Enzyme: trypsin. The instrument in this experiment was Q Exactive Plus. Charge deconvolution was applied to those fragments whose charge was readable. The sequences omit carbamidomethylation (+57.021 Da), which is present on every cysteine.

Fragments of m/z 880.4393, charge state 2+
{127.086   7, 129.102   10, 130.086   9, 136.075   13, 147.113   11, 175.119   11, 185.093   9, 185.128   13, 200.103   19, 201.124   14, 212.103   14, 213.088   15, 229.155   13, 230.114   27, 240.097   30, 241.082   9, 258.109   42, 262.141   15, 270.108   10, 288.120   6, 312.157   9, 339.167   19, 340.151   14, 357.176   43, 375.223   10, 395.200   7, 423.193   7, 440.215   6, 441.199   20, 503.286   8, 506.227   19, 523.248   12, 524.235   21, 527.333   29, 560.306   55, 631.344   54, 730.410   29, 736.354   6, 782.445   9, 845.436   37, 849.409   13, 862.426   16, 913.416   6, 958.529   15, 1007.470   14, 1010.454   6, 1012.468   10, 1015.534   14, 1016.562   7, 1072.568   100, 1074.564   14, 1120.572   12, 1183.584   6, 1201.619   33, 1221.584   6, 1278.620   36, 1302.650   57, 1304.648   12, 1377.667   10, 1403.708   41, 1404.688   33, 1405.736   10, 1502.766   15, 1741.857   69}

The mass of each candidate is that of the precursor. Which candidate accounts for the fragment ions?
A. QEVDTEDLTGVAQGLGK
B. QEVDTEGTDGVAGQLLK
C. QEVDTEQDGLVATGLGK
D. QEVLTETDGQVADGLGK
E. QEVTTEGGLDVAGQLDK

E

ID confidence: confident, 99%
Ions assigned:
- y1-H2O, 129.10
- y1-NH3, 130.09
- y1, 147.11
- int VT, 201.12
- a2, 230.11
- b2-H2O, 240.10
- b2-NH3, 241.08
- b2, 258.11
- y2, 262.14
- int TEG-H2O, 270.11
- int TEG, 288.12
- b3-H2O, 339.17
- b3-NH3, 340.15
- b3, 357.18
- y3, 375.22
- b4-H2O, 440.22
- b4-NH3, 441.20
- y4, 503.29
- y5, 560.31
- y6, 631.34
- y7, 730.41
- y8, 845.44
- y9, 958.53
- b10-H2O, 1012.47
- y10, 1015.53
- y11, 1072.57
- y12, 1201.62
- y13, 1302.65
- y14, 1403.71
- y14 isotope, 1404.69
- y15, 1502.77